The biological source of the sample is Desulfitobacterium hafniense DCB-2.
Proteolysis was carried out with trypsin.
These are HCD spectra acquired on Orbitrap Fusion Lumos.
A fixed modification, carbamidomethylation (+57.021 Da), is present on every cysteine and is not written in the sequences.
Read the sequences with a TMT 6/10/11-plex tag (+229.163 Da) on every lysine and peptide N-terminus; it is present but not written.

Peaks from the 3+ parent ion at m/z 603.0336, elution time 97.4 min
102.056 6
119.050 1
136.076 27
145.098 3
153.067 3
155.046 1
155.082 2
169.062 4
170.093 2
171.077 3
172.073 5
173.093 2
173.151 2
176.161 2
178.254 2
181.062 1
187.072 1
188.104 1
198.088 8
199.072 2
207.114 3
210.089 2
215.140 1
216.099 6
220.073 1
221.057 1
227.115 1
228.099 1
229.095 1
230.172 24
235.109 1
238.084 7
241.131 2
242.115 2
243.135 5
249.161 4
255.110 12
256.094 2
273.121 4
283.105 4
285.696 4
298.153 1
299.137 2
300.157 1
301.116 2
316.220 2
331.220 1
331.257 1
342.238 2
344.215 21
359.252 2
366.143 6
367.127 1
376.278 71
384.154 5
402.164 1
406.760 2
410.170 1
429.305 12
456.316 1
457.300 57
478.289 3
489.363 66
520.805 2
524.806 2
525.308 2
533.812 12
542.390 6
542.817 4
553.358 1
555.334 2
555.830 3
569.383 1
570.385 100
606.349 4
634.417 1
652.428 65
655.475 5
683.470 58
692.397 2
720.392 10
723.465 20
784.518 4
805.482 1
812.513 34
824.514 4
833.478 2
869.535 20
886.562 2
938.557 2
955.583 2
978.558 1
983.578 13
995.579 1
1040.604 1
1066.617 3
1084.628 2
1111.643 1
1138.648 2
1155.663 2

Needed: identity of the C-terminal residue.
Lysine, written K.

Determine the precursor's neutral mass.
Mass (neutral) 1806.079 Da, computed as (m/z − 1.00728) × 3.

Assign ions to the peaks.
m/z 570.39: b3
m/z 376.28: y1
m/z 489.36: y2
m/z 652.43: y3
m/z 683.47: b4
m/z 457.30: b2
m/z 812.51: b5
m/z 136.08: imm Y
m/z 230.17: tag ion
m/z 344.22: b1
m/z 723.47: y4
m/z 869.54: b6
m/z 983.58: b7
m/z 255.11: internal GNT-18
m/z 429.31: a2
m/z 198.09: internal NT-18
m/z 216.10: internal NT
m/z 102.06: imm E
m/z 542.39: a3
m/z 655.48: a4
m/z 172.07: internal GN
m/z 243.14: internal IE
m/z 283.11: internal EGN-18
m/z 784.52: a5
m/z 273.12: internal GNT
m/z 169.06: internal EG-18
m/z 824.51: y5
m/z 1066.62: b8-18
m/z 207.11: internal AY-28
m/z 145.10: internal TA-28
m/z 955.58: a7
m/z 1084.63: b8
m/z 1155.66: b9
m/z 316.22: a1
m/z 173.09: internal TA
m/z 155.08: internal TA-18
m/z 1138.65: b9-17
m/z 359.25: y1-17
m/z 301.12: internal EGN
m/z 938.56: y6
m/z 215.14: internal IE-28
m/z 300.16: internal IEG
m/z 402.16: internal EGNT
m/z 235.11: internal AY
m/z 634.42: y3-18
m/z 995.58: y7
m/z 978.56: y7-17
m/z 188.10: internal NT-28
m/z 553.36: b3-17
m/z 187.07: internal EG

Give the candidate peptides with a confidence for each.
NLLIEGNTAYLK
Reliability: 99%

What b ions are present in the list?
b1, b2, b3, b4, b5, b6, b7, b8 and b9.